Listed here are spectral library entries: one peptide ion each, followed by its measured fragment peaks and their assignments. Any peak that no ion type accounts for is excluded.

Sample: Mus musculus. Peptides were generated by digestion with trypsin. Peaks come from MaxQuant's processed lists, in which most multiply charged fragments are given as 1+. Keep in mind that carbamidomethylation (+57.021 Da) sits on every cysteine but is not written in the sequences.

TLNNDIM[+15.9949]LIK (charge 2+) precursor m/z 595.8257
104.053;44 <imm. M>
129.102;187 <y1-18>
130.086;110 <y1-17>
147.113;244 <y1>
187.144;999 <a2>
197.129;38 <b2-18>
215.139;198 <b2>
260.197;92 <y2>
311.172;58 <b3-18>
344.120;49 <internal NND>
373.282;37 <y3>
374.209;27 <internal IM[+15.9949]L>
456.316;30 <y4-64>
457.203;26 <internal LNND>
520.316;79 <y4>
569.400;31 <y5-64>
633.399;88 <y5>
748.433;54 <y6>
798.478;68 <y7-64>
862.467;107 <y7>
912.517;243 <y8-64>
959.481;92 <y8-17>
976.514;322 <y8>
Chance of being right: 90%
Close rivals: TLNNDIM[+15.9949]LLK (5%)